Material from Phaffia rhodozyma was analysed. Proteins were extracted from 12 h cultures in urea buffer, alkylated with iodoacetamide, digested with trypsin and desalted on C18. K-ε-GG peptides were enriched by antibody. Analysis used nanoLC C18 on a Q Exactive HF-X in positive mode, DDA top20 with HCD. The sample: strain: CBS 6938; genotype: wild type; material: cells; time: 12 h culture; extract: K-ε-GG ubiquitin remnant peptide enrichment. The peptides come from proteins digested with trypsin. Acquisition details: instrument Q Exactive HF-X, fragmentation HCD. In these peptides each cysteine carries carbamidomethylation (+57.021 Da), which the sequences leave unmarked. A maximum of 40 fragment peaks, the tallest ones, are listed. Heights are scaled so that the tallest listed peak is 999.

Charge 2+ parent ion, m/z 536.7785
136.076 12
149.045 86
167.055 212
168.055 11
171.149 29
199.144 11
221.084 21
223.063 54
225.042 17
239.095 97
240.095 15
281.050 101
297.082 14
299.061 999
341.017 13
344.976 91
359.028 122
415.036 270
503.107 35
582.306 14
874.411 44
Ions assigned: y6 at 874.41 | a2 at 171.15 | y4 at 582.31 | immonium Y at 136.08 | b2 at 199.14
Call: VVYEYMLR - 90%
Mods: none; Formula: C50H77N11O13S; Theoretical neutral mass: 1071.5423 Da; Matched intensity: 5%; Species: Phaffia rhodozyma; Residues the ladder does not order: Y3-E4, Y5-R8